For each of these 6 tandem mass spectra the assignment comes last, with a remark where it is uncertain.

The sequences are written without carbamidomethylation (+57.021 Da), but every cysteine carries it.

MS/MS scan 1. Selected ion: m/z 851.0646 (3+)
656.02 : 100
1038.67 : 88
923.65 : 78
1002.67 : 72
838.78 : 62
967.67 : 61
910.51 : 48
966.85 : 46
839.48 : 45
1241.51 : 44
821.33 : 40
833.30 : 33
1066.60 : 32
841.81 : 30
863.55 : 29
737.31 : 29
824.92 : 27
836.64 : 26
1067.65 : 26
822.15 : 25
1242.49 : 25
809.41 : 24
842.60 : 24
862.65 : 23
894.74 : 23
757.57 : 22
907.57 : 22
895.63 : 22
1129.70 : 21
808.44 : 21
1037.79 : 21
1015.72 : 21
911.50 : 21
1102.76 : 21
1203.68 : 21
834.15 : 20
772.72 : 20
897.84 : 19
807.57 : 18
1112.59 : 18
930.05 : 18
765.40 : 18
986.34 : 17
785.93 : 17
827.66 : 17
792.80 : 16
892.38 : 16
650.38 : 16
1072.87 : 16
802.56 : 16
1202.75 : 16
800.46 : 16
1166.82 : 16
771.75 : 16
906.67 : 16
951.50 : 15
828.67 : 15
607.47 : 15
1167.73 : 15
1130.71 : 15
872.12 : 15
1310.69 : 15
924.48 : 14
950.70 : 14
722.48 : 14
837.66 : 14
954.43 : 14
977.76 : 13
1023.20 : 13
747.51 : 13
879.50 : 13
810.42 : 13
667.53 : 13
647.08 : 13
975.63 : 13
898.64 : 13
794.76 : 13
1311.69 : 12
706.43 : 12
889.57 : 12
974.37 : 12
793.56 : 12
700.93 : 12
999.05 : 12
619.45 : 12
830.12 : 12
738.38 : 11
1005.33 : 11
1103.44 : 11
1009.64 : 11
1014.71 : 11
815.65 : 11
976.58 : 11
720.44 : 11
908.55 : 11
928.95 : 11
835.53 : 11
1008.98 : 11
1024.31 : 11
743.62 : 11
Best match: AFEEAASGIDDIPFGVTSEADLFK and a sodium ion in place of a proton (+21.982 Da), position not fixed by the fragments, probability 0.90
Matched peaks: 722.48 y6+; 809.41 y7+; 910.51 y8+; 1009.64 y9+; 1066.60 y10+; 1310.69 y12+; 656.02 y12++; 838.78 y15++; 923.65 y17++; 966.85 y18++; 1002.67 y19++; 1102.76 y21++; 706.43 b7+; 1241.51 b12+; 743.62 b14++; 821.33 b16++; 872.12 b17++; 1015.72 b20++; 1129.70 b22++; 810.42 y7+ iso1; 911.50 y8+ iso1; 1067.65 y10+ iso1; 1242.49 b12+ iso1; 1311.69 y12+ iso1

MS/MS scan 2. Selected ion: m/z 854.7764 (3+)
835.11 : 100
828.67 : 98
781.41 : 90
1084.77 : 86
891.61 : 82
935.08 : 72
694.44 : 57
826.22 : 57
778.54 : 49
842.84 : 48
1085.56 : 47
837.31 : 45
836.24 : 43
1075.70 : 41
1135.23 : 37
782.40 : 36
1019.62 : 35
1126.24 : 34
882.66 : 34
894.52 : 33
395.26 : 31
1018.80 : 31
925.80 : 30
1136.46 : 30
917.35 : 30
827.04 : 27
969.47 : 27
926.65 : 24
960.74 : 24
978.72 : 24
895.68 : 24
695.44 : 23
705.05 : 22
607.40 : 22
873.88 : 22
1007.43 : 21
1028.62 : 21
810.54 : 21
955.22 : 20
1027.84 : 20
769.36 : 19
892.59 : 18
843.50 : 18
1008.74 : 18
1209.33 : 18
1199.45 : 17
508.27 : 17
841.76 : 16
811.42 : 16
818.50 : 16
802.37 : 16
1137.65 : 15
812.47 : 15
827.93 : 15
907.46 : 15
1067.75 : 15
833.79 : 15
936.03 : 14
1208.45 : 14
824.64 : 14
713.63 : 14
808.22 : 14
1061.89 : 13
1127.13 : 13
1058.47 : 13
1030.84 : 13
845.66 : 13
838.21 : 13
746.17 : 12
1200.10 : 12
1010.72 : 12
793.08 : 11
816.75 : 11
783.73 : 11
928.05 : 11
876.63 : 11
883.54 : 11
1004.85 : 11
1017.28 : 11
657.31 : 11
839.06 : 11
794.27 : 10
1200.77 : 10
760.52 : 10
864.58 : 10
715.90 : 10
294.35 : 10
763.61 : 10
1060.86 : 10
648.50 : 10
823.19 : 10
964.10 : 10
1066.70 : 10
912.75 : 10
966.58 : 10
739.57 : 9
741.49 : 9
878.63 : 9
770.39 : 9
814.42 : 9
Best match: N(deam)GNLHAGEIATM(ox)SLELLSSVLTFK, probability 0.80 or NGN(deam)LHAGEIATM(ox)SLELLSSVLTFK, probability 0.10
The peaks do not settle the modification site.
Matched peaks for the leading candidate: 395.26 y3+; 508.27 y4+; 607.40 y5+; 694.44 y6+; 781.41 y7+; 894.52 y8+; 793.08 y14++; 828.67 y15++; 907.46 b9+; 657.31 b13++; 778.54 b15++; 835.11 b16++; 891.61 b17++; 935.08 b18++; 1084.77 b21++; 1135.23 b22++; 1075.70 b21-H2O++; 1126.24 b22-H2O++; 695.44 y6+ iso1; 782.40 y7+ iso1; 895.68 y8+ iso1

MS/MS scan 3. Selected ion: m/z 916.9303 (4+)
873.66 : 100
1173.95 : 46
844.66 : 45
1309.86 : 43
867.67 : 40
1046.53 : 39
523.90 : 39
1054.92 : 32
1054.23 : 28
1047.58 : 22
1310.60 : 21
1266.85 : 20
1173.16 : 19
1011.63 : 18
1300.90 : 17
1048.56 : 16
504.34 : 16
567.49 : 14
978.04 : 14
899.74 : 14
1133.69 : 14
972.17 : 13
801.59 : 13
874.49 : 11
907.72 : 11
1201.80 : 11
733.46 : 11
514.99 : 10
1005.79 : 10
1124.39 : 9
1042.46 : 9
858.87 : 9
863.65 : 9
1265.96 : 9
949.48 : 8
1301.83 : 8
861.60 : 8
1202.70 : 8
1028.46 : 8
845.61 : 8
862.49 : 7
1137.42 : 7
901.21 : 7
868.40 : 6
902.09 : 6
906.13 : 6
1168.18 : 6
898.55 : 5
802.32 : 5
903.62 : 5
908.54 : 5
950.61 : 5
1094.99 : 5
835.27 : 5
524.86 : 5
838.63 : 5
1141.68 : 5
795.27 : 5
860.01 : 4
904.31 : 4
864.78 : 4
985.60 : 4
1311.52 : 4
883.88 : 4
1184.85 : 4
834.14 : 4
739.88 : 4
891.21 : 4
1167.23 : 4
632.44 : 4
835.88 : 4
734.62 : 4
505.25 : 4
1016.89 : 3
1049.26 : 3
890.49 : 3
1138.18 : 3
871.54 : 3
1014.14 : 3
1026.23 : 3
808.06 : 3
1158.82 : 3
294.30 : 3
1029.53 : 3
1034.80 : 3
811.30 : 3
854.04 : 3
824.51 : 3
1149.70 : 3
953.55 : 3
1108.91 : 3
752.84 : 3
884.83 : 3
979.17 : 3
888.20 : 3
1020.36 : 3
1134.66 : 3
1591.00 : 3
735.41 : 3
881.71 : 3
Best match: TPELEGPPRQENQHQEVSSEEESPSETQPLFK via the M+1 peak, probability 0.40 or TPELEGPPRQEN(deam)QHQEVSSEEESPSETQPLFK, probability 0.15 or TPELEGPPRQENQHQ(deam)EVSSEEESPSETQPLFK, probability 0.10 or TPELEGPPRQENQ(deam)HQEVSSEEESPSETQPLFK, probability 0.10 or something else, probability 0.25
Matched peaks for the leading candidate: 294.30 y2+; 504.34 y4+; 632.44 y5+; 733.46 y6+; 949.48 y8+; 1046.53 y9+; 523.90 y9++; 1133.69 y10+; 567.49 y10++; 1158.82 y20++; 985.60 b17++; 1201.80 b21++; 801.59 b21+++; 1265.96 b22++; 844.66 b22+++; 1309.86 b23++; 873.66 b23+++; 978.04 b26+++; 1011.63 b27+++; 1054.23 b28+++; 1124.39 b30+++; 505.25 y4+ iso1; 734.62 y6+ iso1; 950.61 y8+ iso1; 1047.58 y9+ iso1; 1134.66 y10+ iso1

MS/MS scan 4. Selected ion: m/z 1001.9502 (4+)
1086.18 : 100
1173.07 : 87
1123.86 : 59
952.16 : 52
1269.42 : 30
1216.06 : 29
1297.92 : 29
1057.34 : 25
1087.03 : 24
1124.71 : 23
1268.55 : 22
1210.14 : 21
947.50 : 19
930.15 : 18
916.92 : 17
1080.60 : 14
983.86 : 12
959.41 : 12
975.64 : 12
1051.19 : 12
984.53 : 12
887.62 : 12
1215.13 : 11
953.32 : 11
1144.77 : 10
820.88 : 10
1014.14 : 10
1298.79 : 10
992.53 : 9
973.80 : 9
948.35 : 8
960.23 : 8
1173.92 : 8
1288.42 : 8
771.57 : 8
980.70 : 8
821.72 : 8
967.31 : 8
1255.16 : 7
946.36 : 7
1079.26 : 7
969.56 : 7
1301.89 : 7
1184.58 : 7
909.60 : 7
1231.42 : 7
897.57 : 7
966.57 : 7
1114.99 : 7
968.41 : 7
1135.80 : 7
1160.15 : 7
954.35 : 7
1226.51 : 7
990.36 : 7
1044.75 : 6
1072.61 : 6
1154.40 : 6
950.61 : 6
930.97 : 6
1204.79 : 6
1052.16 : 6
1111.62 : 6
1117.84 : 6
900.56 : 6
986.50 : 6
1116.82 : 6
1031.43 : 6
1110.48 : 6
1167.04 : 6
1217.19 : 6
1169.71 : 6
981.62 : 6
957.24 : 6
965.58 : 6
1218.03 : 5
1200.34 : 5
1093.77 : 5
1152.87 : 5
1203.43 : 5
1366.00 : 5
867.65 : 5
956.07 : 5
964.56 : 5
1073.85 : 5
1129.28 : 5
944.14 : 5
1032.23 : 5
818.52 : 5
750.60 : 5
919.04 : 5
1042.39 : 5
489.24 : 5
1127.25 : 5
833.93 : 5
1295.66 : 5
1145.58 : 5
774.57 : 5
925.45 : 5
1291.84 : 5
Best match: ISCQFLSEYEGDDGDENEVRDKFEIEQ(deam)FSVYQK, probability 0.50 or ISCQFLSEYEGDDGDENEVRDKFEIEQFSVYQ(deam)K, probability 0.20 or ISCQFLSEYEGDDGDENEVR(cit)DKFEIEQFSVYQK, probability 0.10 or something else, probability 0.20
The peaks do not settle the modification site.
Matched peaks for the leading candidate: 1080.60 y17++; 916.92 y23+++; 1057.34 y26+++; 1123.86 y28+++; 1297.92 y32+++; 489.24 b4+; 965.58 b8+; 947.50 b8-H2O+; 948.35 b8-H2O+ iso1

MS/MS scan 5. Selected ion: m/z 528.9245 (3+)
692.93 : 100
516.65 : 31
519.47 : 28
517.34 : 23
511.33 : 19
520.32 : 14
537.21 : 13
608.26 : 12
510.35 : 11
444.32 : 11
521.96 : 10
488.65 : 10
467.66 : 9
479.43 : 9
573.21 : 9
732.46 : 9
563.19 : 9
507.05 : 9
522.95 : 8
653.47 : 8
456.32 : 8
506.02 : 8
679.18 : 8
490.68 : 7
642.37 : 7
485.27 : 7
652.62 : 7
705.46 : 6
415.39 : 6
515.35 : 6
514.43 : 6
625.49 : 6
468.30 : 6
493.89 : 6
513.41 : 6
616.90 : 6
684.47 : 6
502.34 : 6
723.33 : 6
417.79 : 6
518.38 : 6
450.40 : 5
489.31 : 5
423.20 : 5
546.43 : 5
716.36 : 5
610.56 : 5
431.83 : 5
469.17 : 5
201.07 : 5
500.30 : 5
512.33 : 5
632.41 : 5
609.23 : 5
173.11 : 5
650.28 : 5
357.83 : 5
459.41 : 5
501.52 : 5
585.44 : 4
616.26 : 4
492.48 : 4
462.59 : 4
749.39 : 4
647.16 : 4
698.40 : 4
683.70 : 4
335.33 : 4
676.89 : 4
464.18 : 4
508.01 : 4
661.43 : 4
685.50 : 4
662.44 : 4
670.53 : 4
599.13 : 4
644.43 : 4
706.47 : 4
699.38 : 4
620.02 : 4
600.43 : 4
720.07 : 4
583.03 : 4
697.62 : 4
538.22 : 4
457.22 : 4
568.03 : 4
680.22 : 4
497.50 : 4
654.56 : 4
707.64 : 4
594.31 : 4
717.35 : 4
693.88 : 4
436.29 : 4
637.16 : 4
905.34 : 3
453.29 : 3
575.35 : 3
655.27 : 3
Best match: NGYDLSPSAAANFTR via the M+1 peak, probability 0.90
Calculated mass: 1582.7376 Da | Explained intensity: 14% | Order not fixed by the main ion series: N1-L5, P7-A9, F13-R15
Matched peaks: 423.20 y3+; 537.21 y4+; 608.26 y5+; 467.66 y9++; 511.33 y10++; 563.19 b5+; 650.28 b6+; 905.34 b9+; 488.65 b10++; 444.32 b9-H2O++; 538.22 y4+ iso1; 609.23 y5+ iso1

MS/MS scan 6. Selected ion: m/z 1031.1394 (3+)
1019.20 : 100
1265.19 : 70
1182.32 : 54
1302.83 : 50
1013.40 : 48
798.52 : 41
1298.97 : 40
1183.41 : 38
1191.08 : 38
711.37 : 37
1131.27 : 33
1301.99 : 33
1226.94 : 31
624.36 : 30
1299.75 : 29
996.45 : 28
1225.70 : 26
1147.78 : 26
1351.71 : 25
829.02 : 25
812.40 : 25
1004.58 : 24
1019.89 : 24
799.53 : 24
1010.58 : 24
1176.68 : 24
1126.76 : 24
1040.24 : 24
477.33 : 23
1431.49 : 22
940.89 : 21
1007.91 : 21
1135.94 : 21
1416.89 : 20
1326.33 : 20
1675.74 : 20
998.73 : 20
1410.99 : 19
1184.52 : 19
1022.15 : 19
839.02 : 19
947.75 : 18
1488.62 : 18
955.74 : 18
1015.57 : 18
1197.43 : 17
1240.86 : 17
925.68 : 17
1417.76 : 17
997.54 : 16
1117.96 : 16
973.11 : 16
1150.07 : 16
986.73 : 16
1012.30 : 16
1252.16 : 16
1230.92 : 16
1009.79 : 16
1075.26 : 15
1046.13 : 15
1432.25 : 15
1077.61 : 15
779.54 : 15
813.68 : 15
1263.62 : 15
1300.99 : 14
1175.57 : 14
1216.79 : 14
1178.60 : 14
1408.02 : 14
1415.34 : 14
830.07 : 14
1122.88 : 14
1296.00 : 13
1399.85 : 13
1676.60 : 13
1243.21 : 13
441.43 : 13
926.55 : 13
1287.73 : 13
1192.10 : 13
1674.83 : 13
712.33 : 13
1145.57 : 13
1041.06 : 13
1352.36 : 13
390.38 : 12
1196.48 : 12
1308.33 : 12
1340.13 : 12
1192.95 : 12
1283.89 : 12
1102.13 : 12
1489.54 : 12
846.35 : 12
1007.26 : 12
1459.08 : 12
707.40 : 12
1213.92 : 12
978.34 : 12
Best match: TQTFDNNPYDYESVLQ(deam)YSLTSFSTNR, probability 0.40 or TQTFDNN(deam)PYDYESVLQYSLTSFSTNR, probability 0.35 or TQTFDNNPYDYESVLQYSLTSFSTNR via the M+1 peak, probability 0.10 or something else, probability 0.15
Deamidation and a 13C precursor both add about 1 Da.
Matched peaks for the leading candidate: 390.38 y3+; 477.33 y4+; 624.36 y5+; 711.37 y6+; 812.40 y7+; 925.68 y8+; 1175.57 y10+; 1135.94 y19++; 707.40 b6+; 1196.48 b10+; 1488.62 b12+; 1674.83 b14+; 1191.08 b20++; 1308.33 b22++; 1351.71 b23++; 1459.08 b25++; 1182.32 b20-H2O++; 712.33 y6+ iso1; 1489.54 b12+ iso1

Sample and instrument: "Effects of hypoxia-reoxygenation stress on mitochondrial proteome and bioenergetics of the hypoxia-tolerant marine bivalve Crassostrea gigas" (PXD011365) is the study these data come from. The sample analysed here came from Magallana gigas. Digestion was done with trypsin. Fragment tolerance: 0.5 m/z.